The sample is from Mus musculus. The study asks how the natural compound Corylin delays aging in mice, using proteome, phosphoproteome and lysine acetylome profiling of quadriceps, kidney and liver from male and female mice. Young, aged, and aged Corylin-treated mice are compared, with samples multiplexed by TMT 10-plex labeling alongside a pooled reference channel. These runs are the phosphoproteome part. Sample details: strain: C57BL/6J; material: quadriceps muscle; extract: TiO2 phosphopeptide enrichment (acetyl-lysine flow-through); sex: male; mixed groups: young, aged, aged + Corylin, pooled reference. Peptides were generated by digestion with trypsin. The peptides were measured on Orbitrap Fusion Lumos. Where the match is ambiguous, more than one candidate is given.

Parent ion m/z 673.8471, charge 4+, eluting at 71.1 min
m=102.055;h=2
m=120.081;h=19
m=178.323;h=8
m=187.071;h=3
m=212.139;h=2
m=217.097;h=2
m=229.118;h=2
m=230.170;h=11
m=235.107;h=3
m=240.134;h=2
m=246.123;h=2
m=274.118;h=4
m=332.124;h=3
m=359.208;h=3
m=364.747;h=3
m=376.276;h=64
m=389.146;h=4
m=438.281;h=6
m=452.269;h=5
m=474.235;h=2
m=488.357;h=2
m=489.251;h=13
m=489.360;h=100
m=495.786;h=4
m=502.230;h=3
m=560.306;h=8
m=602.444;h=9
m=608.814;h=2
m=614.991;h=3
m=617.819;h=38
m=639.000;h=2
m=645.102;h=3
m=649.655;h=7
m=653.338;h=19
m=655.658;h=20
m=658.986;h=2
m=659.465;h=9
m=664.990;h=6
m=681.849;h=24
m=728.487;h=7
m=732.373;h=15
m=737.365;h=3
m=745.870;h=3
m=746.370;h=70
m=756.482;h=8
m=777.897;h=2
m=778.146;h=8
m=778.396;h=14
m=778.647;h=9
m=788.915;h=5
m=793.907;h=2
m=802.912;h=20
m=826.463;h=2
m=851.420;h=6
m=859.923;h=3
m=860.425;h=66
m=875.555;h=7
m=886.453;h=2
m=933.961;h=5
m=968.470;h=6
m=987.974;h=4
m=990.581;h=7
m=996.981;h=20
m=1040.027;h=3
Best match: (+229.16)-SGDGK(+229.16)SEDAGELDFS(+79.97)GLLK(+229.16)
How sure: very high, 99%
Alternatives: none found
Molecular formula: C105[13C]12H190N24[15N]3O42P | Explained intensity: 77% | Bond coverage: 15 of 18 | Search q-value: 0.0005 | Organism: Mus musculus | Residues the ladder does not order: S1-D3, G4-K5
Fragment matches: Imm-E = 102.055; Imm-F = 120.081; internal-DA = 187.071; internal-LD = 229.118; whole tag = 230.170; y5-H3PO4++ = 364.747; y1 = 376.276; y6-H3PO4++ = 438.281; b5++ = 452.269; b3 = 489.251; y2 = 489.360; b6++ = 495.786; b7++ = 560.306; y3 = 602.444; b8-H2O++ = 608.814; b8++ = 617.819; b9++ = 653.338; y4 = 659.465; b10++ = 681.849; y5-H3PO4 = 728.487; b11-H2O++ = 737.365; b11++ = 746.370; b12-H2O++ = 793.907; b12++ = 802.912; y5 = 826.463; b13-H2O++ = 851.420; b13++ = 860.425; y6-H3PO4 = 875.555; b14++ = 933.961; b15-H3PO4++ = 968.470; b16-H3PO4++ = 996.981